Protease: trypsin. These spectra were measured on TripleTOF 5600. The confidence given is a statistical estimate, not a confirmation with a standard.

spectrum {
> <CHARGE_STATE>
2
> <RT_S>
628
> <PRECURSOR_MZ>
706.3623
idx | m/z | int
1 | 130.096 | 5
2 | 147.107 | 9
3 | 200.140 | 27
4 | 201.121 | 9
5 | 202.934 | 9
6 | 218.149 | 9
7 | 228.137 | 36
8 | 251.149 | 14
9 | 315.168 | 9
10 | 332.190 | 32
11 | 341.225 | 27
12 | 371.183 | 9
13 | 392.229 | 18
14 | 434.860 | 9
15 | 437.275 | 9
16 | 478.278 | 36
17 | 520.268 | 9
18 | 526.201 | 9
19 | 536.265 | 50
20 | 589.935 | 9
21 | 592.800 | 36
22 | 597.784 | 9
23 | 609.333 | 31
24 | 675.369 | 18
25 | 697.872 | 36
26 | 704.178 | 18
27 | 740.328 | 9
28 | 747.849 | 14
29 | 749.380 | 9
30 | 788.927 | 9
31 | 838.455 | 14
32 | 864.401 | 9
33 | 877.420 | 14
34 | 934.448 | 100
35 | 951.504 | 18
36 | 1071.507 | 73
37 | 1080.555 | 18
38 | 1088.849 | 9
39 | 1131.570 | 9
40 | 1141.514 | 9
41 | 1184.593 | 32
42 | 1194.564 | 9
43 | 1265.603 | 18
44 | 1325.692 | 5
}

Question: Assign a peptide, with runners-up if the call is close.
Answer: NIIHGSDTLENAK [99%]

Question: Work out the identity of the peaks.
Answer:
a2	200.140
y2-NH3	201.121
y2	218.149
b2	228.137
internal IH	251.149
y3-NH3	315.168
y3	332.190
b3	341.225
b4	478.278
y10++	536.265
y11++	592.800
b11++	597.784
y6	675.369
y8	877.420
y9	934.448
b9	951.504
y10	1071.507
y11	1184.593
b11	1194.564
b12	1265.603

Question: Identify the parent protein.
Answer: Nucleoside diphosphate kinase B (LOC127374644, A0A8C4HBL2), residues 112 to 124.

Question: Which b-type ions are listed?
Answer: b2, b3, b4, b9, b11 and b12.

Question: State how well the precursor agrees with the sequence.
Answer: From the calculated m/z, 706.3624, an error of -0.2 ppm follows.